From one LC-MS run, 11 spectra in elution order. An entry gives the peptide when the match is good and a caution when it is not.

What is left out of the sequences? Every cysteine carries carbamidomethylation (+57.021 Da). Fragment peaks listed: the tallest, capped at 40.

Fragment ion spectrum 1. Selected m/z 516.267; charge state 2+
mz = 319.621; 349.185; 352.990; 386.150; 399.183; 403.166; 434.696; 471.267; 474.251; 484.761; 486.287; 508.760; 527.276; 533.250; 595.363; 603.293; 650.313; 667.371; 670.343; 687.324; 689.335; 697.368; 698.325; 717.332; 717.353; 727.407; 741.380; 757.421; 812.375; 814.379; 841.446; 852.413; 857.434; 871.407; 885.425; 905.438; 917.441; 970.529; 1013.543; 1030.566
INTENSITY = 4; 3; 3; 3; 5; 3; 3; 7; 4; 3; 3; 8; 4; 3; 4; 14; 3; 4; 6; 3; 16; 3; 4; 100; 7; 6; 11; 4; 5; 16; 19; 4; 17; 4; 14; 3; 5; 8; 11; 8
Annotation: 603.293 b(5), 717.332 b(6) +N, 814.379 b(7) +P, 885.425 b(8) +A, 386.150 b(3)-NH3, 399.183 b(7)-NH3 2+, 434.696 b(8)-NH3 2+, 689.335 a(6), 857.434 a(8), 471.267 int RLSN
Best candidate: MDRLSNPAK
Posterior probability: 90%
Bond coverage: 4 of 8; Specificity: one end was not made by the enzyme; Residues whose order the peaks leave open: M1-S5

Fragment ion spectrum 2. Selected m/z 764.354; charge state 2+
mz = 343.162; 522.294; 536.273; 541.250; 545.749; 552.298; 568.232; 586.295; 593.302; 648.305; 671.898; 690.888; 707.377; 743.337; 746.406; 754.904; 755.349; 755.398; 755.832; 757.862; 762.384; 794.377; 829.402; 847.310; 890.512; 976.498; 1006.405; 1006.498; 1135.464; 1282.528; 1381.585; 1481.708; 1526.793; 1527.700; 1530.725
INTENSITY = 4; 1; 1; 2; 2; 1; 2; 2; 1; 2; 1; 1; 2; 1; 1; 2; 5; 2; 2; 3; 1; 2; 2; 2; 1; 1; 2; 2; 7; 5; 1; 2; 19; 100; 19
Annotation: 522.294 y(4), 648.305 b(6), 1006.405 b(9) +END, 1135.464 b(10) +E, 568.232 b(10) 2+, 1282.528 b(11) +F, 1381.585 b(12) +V, 755.349 precursor-H2O 2+, 755.832 precursor-NH3 2+, 1527.700 precursor
Best candidate: AAYARDENDEFVK
Posterior probability: 85%
Bond coverage: 5 of 12; Specificity: one end was not made by the enzyme; Residues whose order the peaks leave open: A1-D6, E7-D9

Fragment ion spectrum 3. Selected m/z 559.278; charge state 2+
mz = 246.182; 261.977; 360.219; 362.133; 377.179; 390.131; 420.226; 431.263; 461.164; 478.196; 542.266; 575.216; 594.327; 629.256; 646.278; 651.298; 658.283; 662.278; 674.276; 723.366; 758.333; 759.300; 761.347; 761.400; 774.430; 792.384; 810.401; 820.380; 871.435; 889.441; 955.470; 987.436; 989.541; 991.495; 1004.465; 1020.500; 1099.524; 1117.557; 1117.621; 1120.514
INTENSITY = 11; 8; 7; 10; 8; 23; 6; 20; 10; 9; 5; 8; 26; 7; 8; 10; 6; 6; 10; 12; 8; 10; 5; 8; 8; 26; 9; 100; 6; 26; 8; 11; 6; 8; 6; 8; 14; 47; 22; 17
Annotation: 246.182 y(2) +VK, 360.219 y(3) +N, 431.263 y(4) +A, 594.327 y(5) +Y, 723.366 y(6) +E, 792.384 y(7) +S[-18.0106], 889.441 y(8) +P, 1004.465 y(9) +D, 758.333 b(7), 871.435 y(8)-H2O, 987.436 y(9)-NH3, 377.179 b(4)-H2O, 1117.557 precursor, 362.133 int S[-18.0106]EY, 478.196 int EYAN
Best candidate: LDPS[-18.0106]EYANVK
Posterior probability: 85%
Bond coverage: 8 of 9; Residues whose order the peaks leave open: V9-K10

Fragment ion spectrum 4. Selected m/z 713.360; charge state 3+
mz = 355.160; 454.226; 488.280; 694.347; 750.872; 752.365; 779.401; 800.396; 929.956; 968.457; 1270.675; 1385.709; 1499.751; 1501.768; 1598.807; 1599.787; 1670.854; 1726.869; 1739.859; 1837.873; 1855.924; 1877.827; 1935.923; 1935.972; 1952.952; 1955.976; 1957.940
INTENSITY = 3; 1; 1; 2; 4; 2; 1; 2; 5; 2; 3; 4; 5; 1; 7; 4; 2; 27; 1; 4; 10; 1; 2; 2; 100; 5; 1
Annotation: 488.280 y(4), 1270.675 y(11), 1385.709 y(12) +N[+0.9840], 750.872 y(13) 2+ +D, 1599.787 y(14) +V, 800.396 y(14) 2+, 1670.854 y(15) +A, 1935.972 y(18)-H2O, 968.457 y(18)-H2O 2+
Best candidate: AIPEGAVDN[+0.9840]GQLRDVNEAIR
Posterior probability: 35%

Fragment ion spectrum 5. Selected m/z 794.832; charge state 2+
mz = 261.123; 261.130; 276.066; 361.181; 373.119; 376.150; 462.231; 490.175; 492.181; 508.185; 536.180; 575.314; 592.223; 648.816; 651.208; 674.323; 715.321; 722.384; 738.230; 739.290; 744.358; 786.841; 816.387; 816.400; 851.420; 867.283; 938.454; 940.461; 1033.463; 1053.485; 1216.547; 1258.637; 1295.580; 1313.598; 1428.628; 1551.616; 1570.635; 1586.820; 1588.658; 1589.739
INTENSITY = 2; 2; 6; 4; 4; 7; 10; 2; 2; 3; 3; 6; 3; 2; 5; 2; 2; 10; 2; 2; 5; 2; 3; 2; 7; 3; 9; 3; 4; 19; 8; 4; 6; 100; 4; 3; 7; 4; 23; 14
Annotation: 361.181 y(3) +GER, 462.231 y(4) +T, 575.314 y(5) +I, 722.384 y(6) +F, 851.420 y(7) +E, 938.454 y(8) +S, 1053.485 y(9) +D, 1216.547 y(10) +Y, 1313.598 y(11) +P, 1428.628 y(12) +D, 276.066 b(2) +CD, 373.119 b(3) +P, 536.180 b(4) +Y, 651.208 b(5) +D, 867.283 b(7) +SE, 1295.580 y(11)-H2O, 508.185 a(4), 1588.658 precursor, 261.123 int PY, 376.150 int DPY, 592.223 int PYDSE, 739.290 int PYDSEF
Best candidate: CDPYDSEFITGER
Posterior probability: 99%
Bond coverage: 10 of 12; Specificity: one end was not made by the enzyme; Residues whose order the peaks leave open: G11-R13

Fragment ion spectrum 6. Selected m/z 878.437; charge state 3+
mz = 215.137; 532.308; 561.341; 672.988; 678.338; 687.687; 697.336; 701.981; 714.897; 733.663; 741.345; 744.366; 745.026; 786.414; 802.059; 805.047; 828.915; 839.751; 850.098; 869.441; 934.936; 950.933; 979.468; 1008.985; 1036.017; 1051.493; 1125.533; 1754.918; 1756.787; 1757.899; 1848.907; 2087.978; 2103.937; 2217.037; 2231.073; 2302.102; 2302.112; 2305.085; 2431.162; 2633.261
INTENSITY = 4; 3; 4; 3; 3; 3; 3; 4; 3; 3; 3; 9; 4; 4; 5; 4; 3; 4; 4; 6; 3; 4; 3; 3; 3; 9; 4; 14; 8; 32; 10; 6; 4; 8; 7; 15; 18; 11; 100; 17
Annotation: 979.468 y(20) 2+, 1051.493 y(22) 2+ +GS, 215.137 b(2) +TI, 532.308 b(5) +IGF, 1848.907 b(19), 2231.073 b(23), 2302.112 b(24) +A, 2431.162 b(25) +E, 869.441 b(9)-H2O
Best candidate: TIIGFGSPNKAGTHDSHGAPLGDAEIA
Posterior probability: 90%
Bond coverage: 7 of 26; Specificity: one end was not made by the enzyme; Residues whose order the peaks leave open: T1-I2, I3-F5, G6-S7, P8-A19, P20-D23, I26-A27

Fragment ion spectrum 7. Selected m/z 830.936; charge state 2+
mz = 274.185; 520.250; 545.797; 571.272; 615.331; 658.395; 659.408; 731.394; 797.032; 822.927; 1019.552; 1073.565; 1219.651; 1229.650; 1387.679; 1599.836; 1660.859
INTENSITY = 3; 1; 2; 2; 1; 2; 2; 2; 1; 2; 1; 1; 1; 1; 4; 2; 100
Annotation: 274.185 y(2) +VR, 658.395 y(5) +LRD, 1019.552 y(8) +FVD, 545.797 y(9) 2+ +A, 1219.651 y(10) +E, 571.272 b(5), 1387.679 b(12), 1073.565 y(9)-NH3, 1660.859 precursor
Best candidate: AEQLEAFVDLRDVR
Posterior probability: 90%
Bond coverage: 5 of 13; Specificity: one end was not made by the enzyme; Residues whose order the peaks leave open: A1-L4, F7-D9, L10-D12, V13-R14

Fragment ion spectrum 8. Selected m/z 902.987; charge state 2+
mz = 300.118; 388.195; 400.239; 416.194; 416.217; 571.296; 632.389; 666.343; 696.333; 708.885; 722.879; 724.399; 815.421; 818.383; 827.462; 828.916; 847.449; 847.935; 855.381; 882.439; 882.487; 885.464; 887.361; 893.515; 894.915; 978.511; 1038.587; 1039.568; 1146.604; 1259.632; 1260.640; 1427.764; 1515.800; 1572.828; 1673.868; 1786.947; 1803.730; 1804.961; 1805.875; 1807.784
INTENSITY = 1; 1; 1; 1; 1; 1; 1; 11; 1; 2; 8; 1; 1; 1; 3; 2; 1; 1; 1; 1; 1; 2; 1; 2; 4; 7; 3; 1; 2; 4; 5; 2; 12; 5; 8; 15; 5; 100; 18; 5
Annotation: 827.462 y(9), 978.511 b(9), 1146.604 b(11) +PA, 1260.640 b(12) +N, 666.343 b(13) 2+ +A, 722.879 b(14) 2+ +L, 1515.800 b(15) +A, 1572.828 b(16) +G, 1673.868 b(17) +T, 847.449 b(8)-NH3, 1804.961 precursor
Best candidate: HRDLLGATNPANALAGTL
Posterior probability: 90%
Bond coverage: 8 of 17; Specificity: one end was not made by the enzyme; Residues whose order the peaks leave open: H1-N9, P10-A11

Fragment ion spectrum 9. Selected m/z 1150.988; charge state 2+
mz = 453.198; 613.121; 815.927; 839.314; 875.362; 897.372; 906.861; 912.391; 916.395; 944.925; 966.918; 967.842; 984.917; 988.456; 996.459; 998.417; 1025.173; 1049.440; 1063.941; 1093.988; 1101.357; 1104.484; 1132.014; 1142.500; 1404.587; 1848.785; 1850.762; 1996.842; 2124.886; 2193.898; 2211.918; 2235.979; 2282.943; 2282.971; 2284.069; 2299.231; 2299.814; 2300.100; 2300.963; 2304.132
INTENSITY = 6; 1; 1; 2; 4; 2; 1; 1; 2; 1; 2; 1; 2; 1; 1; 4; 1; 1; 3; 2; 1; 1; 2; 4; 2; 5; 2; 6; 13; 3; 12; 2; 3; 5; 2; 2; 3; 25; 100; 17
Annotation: 453.198 y(4), 897.372 y(8), 996.459 y(9) +V, 1404.587 b(13), 875.362 b(16) 2+ +TDE, 1848.785 b(17) +V, 998.417 b(18) 2+ +F, 2124.886 b(19) +E, 2211.918 b(20) +S, 2193.898 b(20)-H2O, 2300.963 precursor
Best candidate: MAEEFGLHGGM[+15.9949]EVTDEVFESA
Posterior probability: 55%
Not ruled out: M[+15.9949]AEEFGLHGGMEVTDEVFESA - 35%
Localization is not certain.

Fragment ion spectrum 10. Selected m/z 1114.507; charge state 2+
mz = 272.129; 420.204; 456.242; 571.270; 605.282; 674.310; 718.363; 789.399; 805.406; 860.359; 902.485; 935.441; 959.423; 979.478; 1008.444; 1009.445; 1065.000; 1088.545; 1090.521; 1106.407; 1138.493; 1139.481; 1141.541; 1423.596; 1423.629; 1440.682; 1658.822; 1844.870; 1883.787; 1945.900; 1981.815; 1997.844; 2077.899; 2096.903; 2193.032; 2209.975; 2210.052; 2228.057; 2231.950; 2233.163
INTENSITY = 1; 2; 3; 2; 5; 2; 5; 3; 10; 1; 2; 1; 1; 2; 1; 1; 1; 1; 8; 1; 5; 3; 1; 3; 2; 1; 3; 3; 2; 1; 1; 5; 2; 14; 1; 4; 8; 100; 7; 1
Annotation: 805.406 y(7), 1090.521 y(10) +PGM, 1009.445 b(9), 1138.493 b(10) +E, 1423.596 b(13) +PGM, 1883.787 b(17), 1997.844 b(18) +N, 2096.903 b(19) +V, 860.359 b(16)-NH3 2+, 674.310 int PESFNV
Best candidate: NIVDGNHQMEPGMPESFNVL
Posterior probability: 90%
Bond coverage: 6 of 19; Specificity: one end was not made by the enzyme; Residues whose order the peaks leave open: N1-M9, P11-M13, P14-F17

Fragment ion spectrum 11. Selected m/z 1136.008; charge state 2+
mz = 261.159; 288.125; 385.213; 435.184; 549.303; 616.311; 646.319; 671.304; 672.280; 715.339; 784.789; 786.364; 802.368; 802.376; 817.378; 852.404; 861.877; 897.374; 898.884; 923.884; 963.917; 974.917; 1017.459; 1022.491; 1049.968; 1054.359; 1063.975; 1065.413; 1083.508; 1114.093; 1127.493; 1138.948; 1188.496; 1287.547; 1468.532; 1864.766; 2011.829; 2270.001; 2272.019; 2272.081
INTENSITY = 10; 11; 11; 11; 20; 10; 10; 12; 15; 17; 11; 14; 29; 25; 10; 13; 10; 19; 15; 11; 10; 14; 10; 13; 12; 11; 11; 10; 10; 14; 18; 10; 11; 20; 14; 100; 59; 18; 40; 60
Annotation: 549.303 y(6), 1083.508 y(10), 715.339 b(7), 802.376 b(8) +S, 1188.496 b(11) +PEC, 1864.766 b(17), 2011.829 b(18) +F, 1127.493 precursor-NH3 2+
Best candidate: EALLGCASPECYQDQAAFLGA
Posterior probability: 85%
Bond coverage: 6 of 20; Specificity: one end was not made by the enzyme; Residues whose order the peaks leave open: E1-A7, P9-C11, Y12-Q15, L19-A21

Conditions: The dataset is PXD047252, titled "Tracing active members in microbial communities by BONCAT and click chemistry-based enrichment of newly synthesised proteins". Organisms in this study: Saccharomyces cerevisiae and Escherichia coli str. K-12 substr. W3110. Conditions of this sample: extract: newly synthesised protein eluate (amino acid-blocked streptavidin beads). Protein digestion was performed with trypsin. The peptides were measured on Bruker Daltonics timsTOF series.